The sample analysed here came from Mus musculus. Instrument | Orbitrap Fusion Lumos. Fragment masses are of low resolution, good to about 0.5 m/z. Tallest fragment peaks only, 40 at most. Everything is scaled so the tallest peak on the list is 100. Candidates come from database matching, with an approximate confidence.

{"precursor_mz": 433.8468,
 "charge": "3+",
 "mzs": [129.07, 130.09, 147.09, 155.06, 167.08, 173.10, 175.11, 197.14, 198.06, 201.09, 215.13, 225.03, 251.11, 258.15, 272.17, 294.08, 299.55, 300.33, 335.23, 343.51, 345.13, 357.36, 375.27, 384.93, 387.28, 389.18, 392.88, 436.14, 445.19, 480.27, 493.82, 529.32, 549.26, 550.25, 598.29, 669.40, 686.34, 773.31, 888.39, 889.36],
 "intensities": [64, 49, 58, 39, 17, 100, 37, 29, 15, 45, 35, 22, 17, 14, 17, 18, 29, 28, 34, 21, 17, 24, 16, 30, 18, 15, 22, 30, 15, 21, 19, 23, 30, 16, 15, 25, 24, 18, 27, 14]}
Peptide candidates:
1. AEIDSHS[+79.9663]FGEK, moderate, 75%
2. AEIDS[+79.9663]HSFGEK, very low, 25%
The site of the modification is ambiguous.
Protein: BCL2/adenovirus E1B 19 kDa protein-interacting protein 3 (Bnip3, O55003) | Residues: 73-83
Peak labels (top candidate):
147.09: y1
167.08: y3^2
480.27: y4
392.88: y6^2
436.14: y7^2
493.82: y8^2
201.09: b2
215.13: b4^2
129.07: y1-H2O
258.15: y2-H2O
549.26: y5-H3PO4
686.34: y6-H3PO4
773.31: y7-H3PO4
387.28: y7-H3PO4^2
888.39: y8-H3PO4
173.10: a2
889.36: y8-H3PO4 isotope